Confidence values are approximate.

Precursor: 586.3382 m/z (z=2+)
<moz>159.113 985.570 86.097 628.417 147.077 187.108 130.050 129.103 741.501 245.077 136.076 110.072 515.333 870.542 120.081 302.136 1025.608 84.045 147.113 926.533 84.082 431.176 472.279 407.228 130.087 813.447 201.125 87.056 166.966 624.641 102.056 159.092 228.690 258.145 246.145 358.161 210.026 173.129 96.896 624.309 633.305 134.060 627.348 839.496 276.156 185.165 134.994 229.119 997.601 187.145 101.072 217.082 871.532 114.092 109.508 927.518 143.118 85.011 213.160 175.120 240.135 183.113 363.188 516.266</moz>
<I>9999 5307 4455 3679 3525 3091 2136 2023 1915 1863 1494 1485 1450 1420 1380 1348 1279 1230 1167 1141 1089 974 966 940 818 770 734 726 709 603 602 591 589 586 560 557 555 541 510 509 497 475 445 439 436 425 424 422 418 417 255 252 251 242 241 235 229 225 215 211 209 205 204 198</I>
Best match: SVDEIIRLVQ (prob. 0.99)
Calculated monoisotopic mass: 1170.6608 Da; Precursor mass error: +0.9 ppm; Share of listed intensity explained: 69%; Neutral mass: 1170.662 Da; Cleavage: one end was not made by the enzyme; Residues whose order the peaks leave open: S1-V2
Explained peaks: 84.045 imm(E-H2O); 86.097 imm(L/I); 101.072 imm(Q); 102.056 imm(E); 130.050 y1-NH3; 147.077 y1; 159.113 a2; 185.165 LV-CO internal; 187.108 b2; 213.160 LV internal; 217.082 DE-CO internal; 229.119 y2-NH3; 245.077 DE internal; 246.145 y2; 302.136 b3; 358.161 DEI internal; 407.228 b7++; 431.176 b4; 515.333 y4; 628.417 y5; 741.501 y6; 813.447 b7; 870.542 y7; 926.533 b8; 985.570 y8; 997.601 a9; 1025.608 b9

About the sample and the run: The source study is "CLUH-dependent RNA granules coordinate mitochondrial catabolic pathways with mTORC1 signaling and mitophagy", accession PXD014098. The material is from Mus musculus. Experimental condition: material: primary hepatocytes; genotype: liver-specific Cluh knockout. Digestion was done with trypsin. Instrument: Q Exactive; fragmentation: HCD.